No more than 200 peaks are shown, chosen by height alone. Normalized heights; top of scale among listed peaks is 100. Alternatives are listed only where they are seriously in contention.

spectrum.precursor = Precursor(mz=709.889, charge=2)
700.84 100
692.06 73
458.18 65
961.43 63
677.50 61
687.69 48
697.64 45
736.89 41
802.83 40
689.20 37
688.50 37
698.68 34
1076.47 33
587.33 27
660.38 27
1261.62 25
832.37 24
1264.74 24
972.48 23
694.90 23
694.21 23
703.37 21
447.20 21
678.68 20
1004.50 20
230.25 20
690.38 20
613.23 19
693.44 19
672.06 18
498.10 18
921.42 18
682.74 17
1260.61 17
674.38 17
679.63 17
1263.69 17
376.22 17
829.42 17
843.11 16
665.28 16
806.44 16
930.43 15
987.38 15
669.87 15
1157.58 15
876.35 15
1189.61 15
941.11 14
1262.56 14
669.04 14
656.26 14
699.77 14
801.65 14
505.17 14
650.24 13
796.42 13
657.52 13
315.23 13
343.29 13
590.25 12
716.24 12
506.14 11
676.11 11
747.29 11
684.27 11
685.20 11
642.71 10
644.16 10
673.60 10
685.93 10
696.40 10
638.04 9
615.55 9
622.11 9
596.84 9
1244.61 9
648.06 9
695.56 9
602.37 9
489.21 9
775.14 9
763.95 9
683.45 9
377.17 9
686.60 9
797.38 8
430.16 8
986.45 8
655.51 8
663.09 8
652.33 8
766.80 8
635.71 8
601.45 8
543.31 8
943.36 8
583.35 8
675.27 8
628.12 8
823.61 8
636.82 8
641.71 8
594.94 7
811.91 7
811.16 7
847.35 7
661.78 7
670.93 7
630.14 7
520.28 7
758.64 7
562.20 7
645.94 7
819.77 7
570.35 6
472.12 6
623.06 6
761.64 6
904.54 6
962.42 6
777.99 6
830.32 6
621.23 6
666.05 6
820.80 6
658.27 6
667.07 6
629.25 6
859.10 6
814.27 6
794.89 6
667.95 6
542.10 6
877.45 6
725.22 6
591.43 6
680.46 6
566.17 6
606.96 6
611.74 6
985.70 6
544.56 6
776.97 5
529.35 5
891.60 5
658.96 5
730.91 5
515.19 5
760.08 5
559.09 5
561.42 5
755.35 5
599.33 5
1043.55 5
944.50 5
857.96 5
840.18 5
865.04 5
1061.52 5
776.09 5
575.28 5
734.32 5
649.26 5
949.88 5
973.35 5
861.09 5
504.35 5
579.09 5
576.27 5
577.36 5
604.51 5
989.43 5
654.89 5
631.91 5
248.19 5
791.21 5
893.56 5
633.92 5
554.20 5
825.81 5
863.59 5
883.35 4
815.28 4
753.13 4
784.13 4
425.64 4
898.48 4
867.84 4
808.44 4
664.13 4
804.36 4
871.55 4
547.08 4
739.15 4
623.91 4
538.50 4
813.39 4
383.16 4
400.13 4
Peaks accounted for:
mz,ion
489.21,y4
590.25,y5 +T
703.37,y6 +L
832.37,y7 +E
961.43,y8 +E
1076.47,y9 +D
343.29,b1 +[TMT6plex]-I
458.18,b2 +D
587.33,b3 +E
716.24,b4 +E
829.42,b5 +L
930.43,b6 +T
987.38,b7 +G
1157.58,b8 +K[Acetyl]
1244.61,b9 +S
315.23,a1
430.16,a2
700.84,precursor-H2O 2+
591.43,y5 13C
830.32,b5 13C
962.42,y8 13C
Best candidate: [TMT6plex]-IDEELTGK[Acetyl]SR - confident, 99%
Modifications: a TMT 6/10/11-plex tag on the N-terminus and acetylation on K8
Theoretical neutral mass: 1417.7616 Da
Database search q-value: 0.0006
Protein match: Nuclear pore complex protein Nup85 (NUP85, Q9BW27)
Order not fixed by the main ion series: none

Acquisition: Sample origin: Homo sapiens. Experimental condition: material: cells; health: high grade serous ovarian cancer; extract: acetyl-lysine peptide enrichment (acetylome); multiplexed conditions: cell line pairs (platinum-sensitive and resistant), carboplatin 8 h, 24 h or vehicle, plus bridge channel. Protease used: trypsin. Instrument: Orbitrap Fusion (fragmentation by CID). Fragment tolerance: 0.5 m/z.